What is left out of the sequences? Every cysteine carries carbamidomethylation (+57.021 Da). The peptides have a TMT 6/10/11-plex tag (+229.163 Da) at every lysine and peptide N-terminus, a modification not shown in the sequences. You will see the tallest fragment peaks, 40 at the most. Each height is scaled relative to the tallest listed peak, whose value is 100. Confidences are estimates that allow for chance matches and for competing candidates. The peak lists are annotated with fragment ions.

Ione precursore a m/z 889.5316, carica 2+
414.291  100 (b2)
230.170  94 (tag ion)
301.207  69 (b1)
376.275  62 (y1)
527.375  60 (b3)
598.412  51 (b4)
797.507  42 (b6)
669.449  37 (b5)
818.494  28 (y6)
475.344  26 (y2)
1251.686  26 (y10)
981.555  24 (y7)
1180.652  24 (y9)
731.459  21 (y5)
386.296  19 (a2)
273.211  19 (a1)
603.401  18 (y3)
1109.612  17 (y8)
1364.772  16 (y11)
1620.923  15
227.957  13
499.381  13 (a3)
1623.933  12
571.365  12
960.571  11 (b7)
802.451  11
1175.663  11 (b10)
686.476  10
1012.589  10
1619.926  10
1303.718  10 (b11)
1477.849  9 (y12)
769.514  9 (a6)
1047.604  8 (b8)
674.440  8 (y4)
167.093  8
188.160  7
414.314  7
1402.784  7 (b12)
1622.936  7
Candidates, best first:
#1 ALIAAQYSGAQVK (prob. 99%)
Elemental formula: C75[13C]8H138N18[15N]2O22; Calculated monoisotopic mass: 1777.0504 Da; Bonds covered: 12 of 12; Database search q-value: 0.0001; Observed mass: 1777.049 Da

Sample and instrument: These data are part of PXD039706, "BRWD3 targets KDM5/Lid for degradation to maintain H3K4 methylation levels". Taxon: Drosophila melanogaster. Conditions of this sample: material: embryos; time: 18-24 h after egg laying; extract: anti-HA immunoprecipitation; mixed conditions: BRWD3-HA IP and Oregon-R control IP, 3 replicates each. Enzyme: trypsin. The instrument was Orbitrap Fusion, and the fragmentation method was HCD.